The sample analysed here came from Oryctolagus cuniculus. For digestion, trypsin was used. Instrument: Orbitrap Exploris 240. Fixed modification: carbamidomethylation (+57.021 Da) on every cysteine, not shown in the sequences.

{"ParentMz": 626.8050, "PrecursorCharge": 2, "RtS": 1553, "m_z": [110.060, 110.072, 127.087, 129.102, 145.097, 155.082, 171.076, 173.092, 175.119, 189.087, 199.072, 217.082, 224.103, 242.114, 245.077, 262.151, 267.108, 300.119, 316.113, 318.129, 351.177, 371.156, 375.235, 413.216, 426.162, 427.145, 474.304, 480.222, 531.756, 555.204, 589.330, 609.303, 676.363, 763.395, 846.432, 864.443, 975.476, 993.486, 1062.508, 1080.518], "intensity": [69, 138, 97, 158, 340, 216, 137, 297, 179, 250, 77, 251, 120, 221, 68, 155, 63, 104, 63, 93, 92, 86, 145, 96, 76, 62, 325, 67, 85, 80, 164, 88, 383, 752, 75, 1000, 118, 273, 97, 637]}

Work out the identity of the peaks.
{"864.443": "y8", "763.395": "y7", "1080.518": "y10", "676.363": "y6", "145.097": "a2", "474.304": "y4", "173.092": "b2", "993.486": "y9", "217.082": "internal SE", "189.087": "internal TS", "242.114": "b3-H2O", "155.082": "b2-H2O", "175.119": "y1", "589.330": "y5", "262.151": "y2", "375.235": "y3", "171.076": "internal TS-H2O", "975.476": "y9-H2O", "300.119": "internal TSE-H2O", "1062.508": "y10-H2O", "318.129": "internal TSE", "371.156": "b4-H2O", "531.756": "y10-H2O++", "199.072": "internal SE-H2O", "846.432": "y8-H2O"}

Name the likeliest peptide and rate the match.
ATSETSSDVISR 99%

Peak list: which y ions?
y1, y2, y3, y4, y5, y6, y7, y8, y9 and y10.

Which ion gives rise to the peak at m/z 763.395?
At m/z 763.395 the ion is y7, which denotes the last 7 residues (SSDVISR), charge 1+.

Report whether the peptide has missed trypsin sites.
None.

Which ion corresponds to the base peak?
m/z 864.443 is y8: the last 8 residues (TSSDVISR), charge 1+.